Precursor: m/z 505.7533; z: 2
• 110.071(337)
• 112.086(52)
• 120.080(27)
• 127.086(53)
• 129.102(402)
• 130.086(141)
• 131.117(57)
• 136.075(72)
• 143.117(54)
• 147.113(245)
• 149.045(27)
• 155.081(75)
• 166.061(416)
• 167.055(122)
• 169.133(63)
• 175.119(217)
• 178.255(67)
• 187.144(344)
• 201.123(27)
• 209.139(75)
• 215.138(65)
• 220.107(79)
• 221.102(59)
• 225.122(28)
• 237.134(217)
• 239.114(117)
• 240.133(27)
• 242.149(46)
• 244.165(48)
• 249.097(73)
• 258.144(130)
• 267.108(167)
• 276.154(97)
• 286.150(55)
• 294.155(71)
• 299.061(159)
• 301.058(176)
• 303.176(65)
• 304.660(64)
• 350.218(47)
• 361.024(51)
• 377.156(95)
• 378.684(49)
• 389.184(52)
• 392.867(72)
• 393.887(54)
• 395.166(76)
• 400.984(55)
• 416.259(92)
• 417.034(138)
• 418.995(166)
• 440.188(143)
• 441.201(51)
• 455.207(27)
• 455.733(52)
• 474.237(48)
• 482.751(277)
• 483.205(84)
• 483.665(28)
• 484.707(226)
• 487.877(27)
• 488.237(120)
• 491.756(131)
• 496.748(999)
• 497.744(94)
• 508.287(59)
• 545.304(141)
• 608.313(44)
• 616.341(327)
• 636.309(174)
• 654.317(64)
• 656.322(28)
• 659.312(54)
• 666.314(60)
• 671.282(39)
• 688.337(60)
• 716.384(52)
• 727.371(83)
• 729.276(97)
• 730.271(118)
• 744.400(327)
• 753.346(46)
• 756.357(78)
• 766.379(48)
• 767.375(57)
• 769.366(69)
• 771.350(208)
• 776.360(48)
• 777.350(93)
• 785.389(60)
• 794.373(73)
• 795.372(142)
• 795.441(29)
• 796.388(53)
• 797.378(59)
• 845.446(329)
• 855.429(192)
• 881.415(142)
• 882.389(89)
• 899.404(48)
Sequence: (fo)-HTQAELQR - fairly high, 90%
PTMs: formylation on the N-terminus
Chemical formula: C41H67N15O15
Error: -2.0 ppm
Backbone bonds with an ion: 7 of 7
Source protein: Laminin subunit beta-2 (LAMB2, P55268)
Location: 1458-1465
Species: Homo sapiens
Precursor neutral mass: 1009.492 Da
Residues whose order the peaks leave open: none
Assignments:
175.119 → y1+ +R
303.176 → y2+ +Q
416.259 → y3+ +L
545.304 → y4+ +E
616.341 → y5+ +A
744.400 → y6+ +Q
845.446 → y7+ +T
166.061 → b1+ +(fo)-H
267.108 → b2+ +T
395.166 → b3+ +Q
286.150 → y2-NH3+
727.371 → y6-NH3+
249.097 → b2-H2O+
377.156 → b3-H2O+
239.114 → a2+
496.748 → p-H2O++
110.071 → imm H
112.086 → imm R-NH3

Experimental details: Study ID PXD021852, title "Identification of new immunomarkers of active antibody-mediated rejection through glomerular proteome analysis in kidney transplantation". Species sampled: Homo sapiens. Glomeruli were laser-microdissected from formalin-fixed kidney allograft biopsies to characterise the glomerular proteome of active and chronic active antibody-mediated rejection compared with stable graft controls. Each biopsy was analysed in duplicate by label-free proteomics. The sample: material: laser-microdissected glomeruli from FFPE kidney allograft biopsy. Proteins were cut into peptides with trypsin. MS used: Orbitrap Fusion Lumos.